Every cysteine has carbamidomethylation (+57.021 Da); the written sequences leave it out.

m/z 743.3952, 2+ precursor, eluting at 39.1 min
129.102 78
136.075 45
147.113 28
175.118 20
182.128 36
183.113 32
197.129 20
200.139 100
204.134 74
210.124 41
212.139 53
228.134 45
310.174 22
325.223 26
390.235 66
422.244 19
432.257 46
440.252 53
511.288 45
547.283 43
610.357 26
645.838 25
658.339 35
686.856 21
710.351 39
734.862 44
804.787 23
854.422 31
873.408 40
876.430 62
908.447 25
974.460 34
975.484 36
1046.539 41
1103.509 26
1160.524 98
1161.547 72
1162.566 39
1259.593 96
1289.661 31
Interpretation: [Delta:H(2)C(2)]-LGKDAVEDLESVGK [likely]
Neutral mass: 1484.776 Da
Fragment matches:
147.113	y1
204.134	y2
390.235	y4
876.430	y8
1046.539	y10
1289.661	y12
197.129	b2
325.223	b3
440.252	b4
511.288	b5
610.357	b6
854.422	b8
129.102	y1-H2O
422.244	b4-H2O

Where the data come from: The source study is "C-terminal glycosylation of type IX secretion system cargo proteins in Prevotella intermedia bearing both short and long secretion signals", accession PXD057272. The sample is from Prevotella intermedia ATCC 25611 = DSM 20706. The sample: strain: ATCC 25611; medium: brain-heart infusion and tryptic soy broth with hemin, vitamin K and cysteine; time: 24 h growth. Proteins were proteolysed with trypsin. What were the spectra measured on? Orbitrap Fusion Lumos.